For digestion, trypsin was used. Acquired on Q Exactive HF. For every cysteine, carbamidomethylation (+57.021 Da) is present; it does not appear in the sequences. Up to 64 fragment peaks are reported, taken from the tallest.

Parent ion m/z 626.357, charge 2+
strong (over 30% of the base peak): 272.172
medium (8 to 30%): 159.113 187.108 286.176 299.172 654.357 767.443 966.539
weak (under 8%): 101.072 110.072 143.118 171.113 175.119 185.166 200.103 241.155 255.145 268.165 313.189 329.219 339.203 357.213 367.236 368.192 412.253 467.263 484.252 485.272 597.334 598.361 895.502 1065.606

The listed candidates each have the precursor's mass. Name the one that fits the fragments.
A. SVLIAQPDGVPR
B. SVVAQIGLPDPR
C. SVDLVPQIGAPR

SVVAQIGLPDPR (B). Per candidate, the matched b and y ions number 4 for A, 14 for B and 4 for C.

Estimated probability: 99%
Assigned peaks:
ion	m/z
immonium Q	101.07
internal-VA-CO	143.12
a2	159.11
internal-VA	171.11
y1	175.12
b2	187.11
internal-AQ	200.10
y2-NH3	255.15
b3-H2O	268.17
y2	272.17
b3	286.18
internal-VAQ	299.17
internal-AQI	313.19
a4	329.22
b4-H2O	339.20
b4	357.21
internal-VAQI	412.25
b5-H2O	467.26
y4	484.25
b5	485.27
y5	597.33
b6	598.36
y6	654.36
y7	767.44
y8	895.50
y9	966.54
y10	1065.61